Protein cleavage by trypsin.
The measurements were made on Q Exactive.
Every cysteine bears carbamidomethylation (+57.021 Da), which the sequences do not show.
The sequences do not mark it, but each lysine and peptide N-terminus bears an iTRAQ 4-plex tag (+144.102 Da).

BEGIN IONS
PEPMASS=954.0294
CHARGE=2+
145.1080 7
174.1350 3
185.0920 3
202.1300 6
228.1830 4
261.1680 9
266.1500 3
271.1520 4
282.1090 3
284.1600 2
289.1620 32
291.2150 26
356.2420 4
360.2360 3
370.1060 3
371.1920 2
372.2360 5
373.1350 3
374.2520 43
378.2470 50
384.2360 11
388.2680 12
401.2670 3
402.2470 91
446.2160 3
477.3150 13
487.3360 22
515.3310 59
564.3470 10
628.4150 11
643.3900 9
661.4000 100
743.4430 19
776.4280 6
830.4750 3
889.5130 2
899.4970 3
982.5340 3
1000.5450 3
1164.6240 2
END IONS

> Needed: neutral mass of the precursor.
Taking the proton mass 1.00728 off the m/z and then multiplying by 2 gives 1906.044 Da.

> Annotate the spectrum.
mz,ion
661.4000,y5
402.2470,b3
515.3310,b4
378.2470,y2
374.2520,a3
289.1620,b2
291.2150,y1
487.3360,a4
743.4430,b6
477.3150,y3
384.2360,b3-H2O
628.4150,b5
564.3470,y4
643.3900,y5-H2O
261.1680,a2
145.1080,intact tag
776.4280,y6
202.1300,b1
271.1520,b2-H2O
185.0920,int PS
360.2360,y2-H2O
1000.5450,b9-H2O
174.1350,a1
830.4750,b7
266.1500,int PSV-H2O
899.4970,b8-H2O
1164.6240,y10
889.5130,y7
371.1920,int PSVS
284.1600,int PSV

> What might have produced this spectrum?
GSLLIDSSTIDPSVSK
Match probability: 0.99

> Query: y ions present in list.
y1, y2, y3, y4, y5, y6, y7 and y10.

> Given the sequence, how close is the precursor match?
The calculated m/z comes out at 954.0324, for an error of -3.2 ppm.